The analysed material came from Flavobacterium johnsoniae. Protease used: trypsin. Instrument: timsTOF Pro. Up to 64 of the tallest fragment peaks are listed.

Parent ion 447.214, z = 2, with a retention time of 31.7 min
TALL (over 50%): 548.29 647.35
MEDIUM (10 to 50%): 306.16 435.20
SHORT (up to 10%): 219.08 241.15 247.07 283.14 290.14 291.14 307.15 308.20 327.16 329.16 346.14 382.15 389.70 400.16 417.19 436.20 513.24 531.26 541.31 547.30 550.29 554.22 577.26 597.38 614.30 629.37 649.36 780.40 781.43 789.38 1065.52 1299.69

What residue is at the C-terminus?
Arginine, written R.

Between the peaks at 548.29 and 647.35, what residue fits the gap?
That is a gap of 99.06, so it matches valine (V) (residue mass 99.07).

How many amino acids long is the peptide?
7 residues in total.

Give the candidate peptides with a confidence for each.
{"DMVLEMR": 0.99}

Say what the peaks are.
a2 at 219.08 | b2 at 247.07 | y2 at 306.16 | b3 at 346.14 | y6^2 at 389.70 | y3-H2O at 417.19 | y3 at 435.20 | y4-NH3 at 531.26 | y4 at 548.29 | y5 at 647.35